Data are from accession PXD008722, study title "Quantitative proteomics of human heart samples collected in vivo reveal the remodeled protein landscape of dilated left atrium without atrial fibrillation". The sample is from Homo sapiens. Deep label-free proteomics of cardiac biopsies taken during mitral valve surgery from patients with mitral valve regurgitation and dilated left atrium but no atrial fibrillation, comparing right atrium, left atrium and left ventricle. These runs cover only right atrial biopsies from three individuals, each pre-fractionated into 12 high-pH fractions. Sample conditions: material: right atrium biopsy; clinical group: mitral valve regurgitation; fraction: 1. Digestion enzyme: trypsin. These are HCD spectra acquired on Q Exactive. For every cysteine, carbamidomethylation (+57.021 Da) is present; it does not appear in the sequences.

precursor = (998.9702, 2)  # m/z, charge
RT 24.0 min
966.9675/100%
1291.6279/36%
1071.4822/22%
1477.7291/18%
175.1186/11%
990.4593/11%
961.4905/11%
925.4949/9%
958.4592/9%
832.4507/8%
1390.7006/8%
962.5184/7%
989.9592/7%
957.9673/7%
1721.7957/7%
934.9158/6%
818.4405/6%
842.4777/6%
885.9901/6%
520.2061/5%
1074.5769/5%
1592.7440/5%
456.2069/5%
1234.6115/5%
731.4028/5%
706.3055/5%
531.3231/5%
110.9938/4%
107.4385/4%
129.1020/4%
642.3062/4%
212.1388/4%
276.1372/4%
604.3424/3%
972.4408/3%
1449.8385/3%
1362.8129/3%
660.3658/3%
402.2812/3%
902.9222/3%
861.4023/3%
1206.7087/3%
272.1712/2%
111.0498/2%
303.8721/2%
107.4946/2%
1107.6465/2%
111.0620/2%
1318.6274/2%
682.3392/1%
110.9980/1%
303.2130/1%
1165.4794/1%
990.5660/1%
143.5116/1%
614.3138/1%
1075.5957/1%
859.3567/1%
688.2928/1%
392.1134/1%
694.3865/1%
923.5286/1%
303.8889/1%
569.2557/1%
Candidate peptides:
- KM(ox)EDSVGCLETAEEVKR [99%]
PTMs: oxidation on M2; Chemical formula: C80H137N23O32S2; Calculated mass: 1995.9241 Da; Matched intensity: 70%; Bonds covered: 16 of 16; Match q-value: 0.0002; Protein match: Myosin-9 (MYH9, P35579); Residues: 1372-1388; Measured neutral mass: 1995.926 Da; Stretches of unproven order: none
Fragment matches:
mz,ion
175.1186,y1
303.2130,y2
402.2812,y3
531.3231,y4
660.3658,y5
731.4028,y6
832.4507,y7
961.4905,y8
1074.5769,y9
1234.6115,y10
1291.6279,y11
1390.7006,y12
1477.7291,y13
1592.7440,y14
1721.7957,y15
861.4023,y15^2+
934.9158,y16^2+
276.1372,b2
520.2061,b4
706.3055,b6
1165.4794,b10
902.9222,y16-64^2+
212.1388,b2-64
456.2069,b4-64
642.3062,b6-64
688.2928,b6-18
859.3567,b8-64
972.4408,b9-64
966.9675,precursor-64^2+
989.9592,precursor-18^2+
990.4593,precursor-17^2+
392.1134,internal-M(ox)ED